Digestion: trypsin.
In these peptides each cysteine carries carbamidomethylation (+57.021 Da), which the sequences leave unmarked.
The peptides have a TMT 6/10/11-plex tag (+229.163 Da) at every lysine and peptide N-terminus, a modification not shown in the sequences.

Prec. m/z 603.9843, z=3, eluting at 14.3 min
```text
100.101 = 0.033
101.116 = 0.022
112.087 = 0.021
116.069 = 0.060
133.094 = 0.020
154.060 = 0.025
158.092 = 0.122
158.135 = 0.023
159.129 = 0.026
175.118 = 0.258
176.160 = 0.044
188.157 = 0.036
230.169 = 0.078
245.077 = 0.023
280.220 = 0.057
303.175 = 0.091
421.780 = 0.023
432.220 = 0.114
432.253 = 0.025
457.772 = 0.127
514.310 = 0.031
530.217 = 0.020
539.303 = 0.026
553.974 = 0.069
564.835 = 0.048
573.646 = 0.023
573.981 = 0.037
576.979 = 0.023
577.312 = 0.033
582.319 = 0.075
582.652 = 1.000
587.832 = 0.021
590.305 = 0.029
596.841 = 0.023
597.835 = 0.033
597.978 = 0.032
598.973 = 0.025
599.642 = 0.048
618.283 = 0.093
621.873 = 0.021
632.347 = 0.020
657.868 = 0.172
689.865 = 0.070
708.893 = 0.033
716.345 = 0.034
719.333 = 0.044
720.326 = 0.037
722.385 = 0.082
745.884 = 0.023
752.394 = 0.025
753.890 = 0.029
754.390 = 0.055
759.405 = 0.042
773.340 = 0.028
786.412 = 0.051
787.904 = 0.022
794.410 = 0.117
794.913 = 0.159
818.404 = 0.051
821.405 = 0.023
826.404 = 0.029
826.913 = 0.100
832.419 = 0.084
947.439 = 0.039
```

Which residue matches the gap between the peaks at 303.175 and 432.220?
Observed 129.045, residue mass 129.043, matched to glutamate (E).

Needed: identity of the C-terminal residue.
It is arginine (R).

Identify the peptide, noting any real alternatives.
KM(ox)EDLTADEQR
Chance of being right: 0.99

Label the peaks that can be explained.
| m/z | ion |
|---|---|
| 175.118 | y1 |
| 303.175 | y2 |
| 432.220 | y3 |
| 618.283 | y5 |
| 719.333 | y6 |
| 832.419 | y7 |
| 947.439 | y8 |
| 432.253 | b3^2 |
| 596.841 | b6^2 |
| 632.347 | b7^2 |
| 689.865 | b8^2 |
| 754.390 | b9^2 |
| 818.404 | b10^2 |
| 158.092 | y1-NH3 |
| 530.217 | y4-NH3 |
| 587.832 | b6-H2O^2 |
| 745.884 | b9-NH3^2 |
| 582.652 | prec-CH4SO^3 |
| 597.978 | prec-H2O^3 |
| 112.087 | imm R-NH3 |
| 230.169 | intact tag |

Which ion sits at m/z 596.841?
The peak at m/z 596.841 belongs to b6^2, i.e. the first 6 residues (KMEDLT), charge 2+.